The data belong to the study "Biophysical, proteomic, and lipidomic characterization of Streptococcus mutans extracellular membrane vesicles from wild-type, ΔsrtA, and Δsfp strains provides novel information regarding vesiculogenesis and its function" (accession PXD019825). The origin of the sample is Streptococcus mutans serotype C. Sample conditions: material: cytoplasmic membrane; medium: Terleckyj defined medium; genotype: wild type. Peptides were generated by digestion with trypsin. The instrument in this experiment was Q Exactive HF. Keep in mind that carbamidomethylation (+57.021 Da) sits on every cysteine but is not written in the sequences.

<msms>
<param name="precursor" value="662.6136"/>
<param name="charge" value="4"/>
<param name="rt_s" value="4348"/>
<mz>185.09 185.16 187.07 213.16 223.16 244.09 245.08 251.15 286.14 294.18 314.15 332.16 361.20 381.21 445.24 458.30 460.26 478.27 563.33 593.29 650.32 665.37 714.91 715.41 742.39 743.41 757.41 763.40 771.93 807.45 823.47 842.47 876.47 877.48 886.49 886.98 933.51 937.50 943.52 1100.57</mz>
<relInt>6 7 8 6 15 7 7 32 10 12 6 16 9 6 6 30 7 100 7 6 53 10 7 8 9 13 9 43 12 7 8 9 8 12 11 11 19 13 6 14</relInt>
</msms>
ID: HLQLAGHKPYALVGGATGLIGDPSFK [confident]
Modifications: none | Precursor mass error: -1.1 ppm | Bonds covered: 16 of 25 | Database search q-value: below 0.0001 | Protein match: Tyrosine--tRNA ligase (tyrS, Q8DS44) | Measured neutral mass: 2646.425 Da | Order not shown by the fragments: H1-L2, Q3-A5, G6-H7, K8-L12, F25-K26
Annotated peaks: 478.27 = y4 | 650.32 = y6 | 763.40 = y7 | 251.15 = b2 | 933.51 = y9 | 332.16 = int PYA | 223.16 = a2 | 937.50 = y19-NH3++ | 743.41 = b14++ | 294.18 = y2 | 877.48 = b18-H2O++ | 771.93 = b15++ | 886.49 = b18++ | 665.37 = b12++ | 286.14 = int IGD | 361.20 = b3-H2O | 757.41 = b7 | 876.47 = y8 | 715.41 = b13++ 13C | 563.33 = b5 | 807.45 = b16++ | 185.16 = int LV-CO | 714.91 = b13++ | 460.26 = y4-H2O | 445.24 = int PYAL | 213.16 = int LV | 185.09 = int PS | 381.21 = y3 | 593.29 = y5